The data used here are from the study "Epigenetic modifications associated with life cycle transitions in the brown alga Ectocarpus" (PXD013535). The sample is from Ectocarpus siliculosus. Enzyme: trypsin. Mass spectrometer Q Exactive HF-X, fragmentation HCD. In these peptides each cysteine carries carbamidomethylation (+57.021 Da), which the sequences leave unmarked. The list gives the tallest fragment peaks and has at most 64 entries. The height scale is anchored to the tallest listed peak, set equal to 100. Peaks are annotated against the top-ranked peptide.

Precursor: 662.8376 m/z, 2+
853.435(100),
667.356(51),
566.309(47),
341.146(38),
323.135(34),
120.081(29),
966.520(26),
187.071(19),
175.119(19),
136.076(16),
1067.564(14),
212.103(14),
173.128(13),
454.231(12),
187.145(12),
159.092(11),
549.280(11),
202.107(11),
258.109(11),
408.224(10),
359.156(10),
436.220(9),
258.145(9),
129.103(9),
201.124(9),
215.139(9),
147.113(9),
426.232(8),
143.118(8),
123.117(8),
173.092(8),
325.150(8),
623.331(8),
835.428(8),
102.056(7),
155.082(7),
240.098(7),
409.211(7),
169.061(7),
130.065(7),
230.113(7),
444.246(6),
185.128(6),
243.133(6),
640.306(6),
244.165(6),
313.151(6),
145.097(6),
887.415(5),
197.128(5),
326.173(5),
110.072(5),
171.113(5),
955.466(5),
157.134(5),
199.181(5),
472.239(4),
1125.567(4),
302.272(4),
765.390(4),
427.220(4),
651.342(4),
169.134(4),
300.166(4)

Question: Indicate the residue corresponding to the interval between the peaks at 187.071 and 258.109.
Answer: Peak-to-peak difference 71.038; matches alanine (A), residue mass 71.037.

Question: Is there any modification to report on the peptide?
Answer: No, none to report.

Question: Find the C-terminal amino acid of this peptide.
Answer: It is arginine (R).

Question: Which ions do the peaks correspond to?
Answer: 853.435 -> y6; 667.356 -> y5; 566.309 -> y4; 341.146 -> b4-H2O; 120.081 -> imm(F); 966.520 -> y7; 187.071 -> b2; 175.119 -> y1; 1067.564 -> y8; 454.231 -> b5-H2O; 187.145 -> internal TL-CO; 159.092 -> imm(W); 549.280 -> y4-NH3; 258.109 -> b3; 359.156 -> b4; 215.139 -> internal TL; 173.092 -> internal AT; 835.428 -> y6-H2O; 102.056 -> a1; 155.082 -> internal AT-H2O; 240.098 -> b3-H2O; 169.061 -> b2-H2O; 230.113 -> a3; 444.246 -> a5; 640.306 -> b6-H2O; 145.097 -> internal AT-CO; 197.128 -> internal TL-H2O; 472.239 -> b5; 427.220 -> y6²⁺

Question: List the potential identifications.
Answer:
#1 EGATLWTPFFR (very high)

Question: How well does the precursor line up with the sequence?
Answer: Theoretical m/z 662.8379; mass error -0.4 ppm.

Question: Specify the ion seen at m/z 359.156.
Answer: The ion b4 gives the peak at m/z 359.156; it corresponds to the first 4 residues (EGAT), charge 1+.

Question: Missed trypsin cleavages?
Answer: Missed sites: 0.